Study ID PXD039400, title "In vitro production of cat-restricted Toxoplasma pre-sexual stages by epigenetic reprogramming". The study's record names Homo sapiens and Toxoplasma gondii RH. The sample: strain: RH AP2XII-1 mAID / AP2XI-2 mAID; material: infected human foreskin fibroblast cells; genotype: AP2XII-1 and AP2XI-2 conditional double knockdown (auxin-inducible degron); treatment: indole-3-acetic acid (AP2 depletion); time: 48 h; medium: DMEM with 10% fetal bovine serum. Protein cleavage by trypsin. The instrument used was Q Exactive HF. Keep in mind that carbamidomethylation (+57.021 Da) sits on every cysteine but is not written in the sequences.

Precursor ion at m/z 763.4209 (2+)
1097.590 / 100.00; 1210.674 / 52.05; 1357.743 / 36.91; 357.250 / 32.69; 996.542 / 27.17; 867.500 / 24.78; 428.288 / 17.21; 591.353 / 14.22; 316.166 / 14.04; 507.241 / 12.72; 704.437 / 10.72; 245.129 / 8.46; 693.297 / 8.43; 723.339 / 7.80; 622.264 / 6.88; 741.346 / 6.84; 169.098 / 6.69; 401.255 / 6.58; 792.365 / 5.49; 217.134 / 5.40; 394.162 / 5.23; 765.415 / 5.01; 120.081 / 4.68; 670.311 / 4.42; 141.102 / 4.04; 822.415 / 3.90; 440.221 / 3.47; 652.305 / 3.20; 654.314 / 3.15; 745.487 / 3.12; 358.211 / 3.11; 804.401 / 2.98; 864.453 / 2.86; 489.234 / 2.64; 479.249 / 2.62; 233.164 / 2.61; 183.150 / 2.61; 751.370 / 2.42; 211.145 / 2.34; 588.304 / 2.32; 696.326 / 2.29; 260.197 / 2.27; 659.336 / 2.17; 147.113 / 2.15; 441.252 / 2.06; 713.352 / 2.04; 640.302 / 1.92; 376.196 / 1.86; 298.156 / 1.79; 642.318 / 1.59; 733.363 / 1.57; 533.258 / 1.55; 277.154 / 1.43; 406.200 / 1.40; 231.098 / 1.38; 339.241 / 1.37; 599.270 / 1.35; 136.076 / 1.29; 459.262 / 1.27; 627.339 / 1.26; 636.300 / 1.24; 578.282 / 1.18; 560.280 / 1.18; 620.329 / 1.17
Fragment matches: y_1 (147.11), y_2 (260.20), y_3 (357.25), y_4 (428.29), y_5 (591.35), y_6 (704.44), y_7 (867.50), y_8 (996.54), y_9 (1097.59), y_10 (1210.67), y_11 (1357.74), b_2 (169.10), b_3 (316.17), b_6 (659.34), y_3-H2O (339.24), b_3-H2O (298.16), b_7-H2O (804.40), a_2 (141.10), internal PL-CO (183.15), internal PL (211.15), internal PF-CO (217.13), internal TE (231.10), internal PF (245.13), internal YL (277.15), internal PFI (358.21), internal TEY (394.16), internal EYL (406.20), internal YLY (440.22), internal PFIT (459.26), internal PFITE (588.30), internal PFITEY (751.37), F immonium (120.08), Y immonium (136.08)
Candidate: APFITEYLYAPLK
ID confidence: firm
Other candidates: none in contention
PTMs: none | Formula: C76H112N14O19 | Theoretical neutral mass: 1524.8228 Da | Observed mass: 1524.827 Da | Residues the ladder does not order: A1-P2